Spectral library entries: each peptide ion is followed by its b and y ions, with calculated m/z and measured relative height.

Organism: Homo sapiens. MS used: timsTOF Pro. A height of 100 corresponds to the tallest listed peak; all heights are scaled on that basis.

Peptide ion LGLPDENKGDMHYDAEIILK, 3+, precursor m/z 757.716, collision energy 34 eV
486.3650, 64 = y4; 615.4076, 40 = y5; 616.8208, 63 = y10²⁺; 654.3061, 38 = b12²⁺; 686.4447, 66 = y6; 801.4716, 37 = y7; 823.9140, 54 = y14²⁺; 828.8698, 69 = b15²⁺
893.3911, 69 = b16²⁺; 924.4785, 38 = b9; 945.9487, 77 = y16²⁺; 964.5350, 20 = y8; 994.4751, 100 = y17²⁺; 1039.5055, 50 = b10; 1051.0172, 48 = y18²⁺; 1079.5278, 65 = y19²⁺
1232.6344, 52 = y10

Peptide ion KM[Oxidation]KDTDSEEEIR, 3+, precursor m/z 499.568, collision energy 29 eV
288.2030, 88 = y2; 368.1707, 75 = b6²⁺; 417.2456, 73 = y3; 546.2882, 85 = y4; 620.3073, 100 = b5; 675.3308, 51 = y5; 735.3342, 56 = b6; 762.3628, 99 = y6
877.3898, 21 = y7; 951.4088, 73 = b8; 978.4374, 61 = y8

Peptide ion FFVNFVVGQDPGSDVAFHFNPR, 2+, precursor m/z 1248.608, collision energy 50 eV
272.1717, 38 = y2; 295.1441, 29 = b2; 386.2146, 29 = y3; 394.2125, 23 = b3; 508.2554, 35 = b4; 533.2831, 49 = y4; 655.3239, 55 = b5; 670.3420, 48 = y5
754.3923, 39 = b6; 817.4104, 41 = y6; 853.4607, 28 = b7; 888.4475, 28 = y7; 910.4822, 23 = b8; 987.5159, 41 = y8; 1038.5408, 6 = b9; 1102.5428, 51 = y9
1153.5676, 28 = b10; 1189.5748, 11 = y10; 1246.5963, 23 = y11; 1250.6205, 90 = b11; 1343.6492, 100 = y12; 1458.6760, 21 = y13; 1509.7009, 16 = b14; 1586.7346, 13 = y14
1643.7561, 9 = y15; 1679.8064, 16 = b16

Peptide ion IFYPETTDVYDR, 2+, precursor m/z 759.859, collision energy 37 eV
261.1598, 45 = b2; 290.1459, 42 = y2; 552.2776, 35 = y4; 667.3046, 36 = y5; 768.3522, 48 = y6; 869.4000, 21 = y7; 998.4425, 32 = y8; 1095.4952, 100 = y9
1258.5586, 53 = y10

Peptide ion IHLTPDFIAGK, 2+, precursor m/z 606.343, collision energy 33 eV
204.1343, 12 = y2; 251.1503, 57 = b2; 275.1714, 19 = y3; 364.2343, 62 = b3; 388.2554, 27 = y4; 465.2820, 24 = b4; 535.3239, 20 = y5; 562.3348, 8 = b5
650.3508, 16 = y6; 677.3617, 27 = b6; 747.4036, 97 = y7; 824.4301, 54 = b7; 848.4512, 86 = y8; 937.5142, 16 = b8; 961.5353, 100 = y9; 1008.5513, 12 = b9
1065.5728, 6 = b10; 1098.5942, 6 = y10

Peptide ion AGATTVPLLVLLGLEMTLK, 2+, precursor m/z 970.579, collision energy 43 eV
492.2850, 82 = y4; 501.2668, 42 = b6; 791.4332, 100 = y7; 904.5172, 50 = y8; 923.5560, 51 = b10; 1439.8906, 22 = y13

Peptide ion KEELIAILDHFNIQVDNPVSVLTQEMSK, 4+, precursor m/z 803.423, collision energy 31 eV
365.1853, 49 = y3; 387.1874, 44 = b3; 609.8235, 70 = y11²⁺; 613.3555, 27 = b5; 622.2865, 65 = y5; 666.8450, 71 = y12²⁺; 684.3926, 32 = b6; 712.3826, 51 = b12²⁺
723.3342, 98 = y6; 832.9540, 89 = b14²⁺; 836.4182, 59 = y7; 935.4866, 29 = y8; 940.0016, 25 = b16²⁺; 997.0231, 64 = b17²⁺; 1022.5187, 100 = y9; 1025.5878, 14 = b9
1045.5494, 60 = b18²⁺; 1095.0837, 54 = b19²⁺; 1188.1339, 18 = b21²⁺; 1218.6399, 26 = y11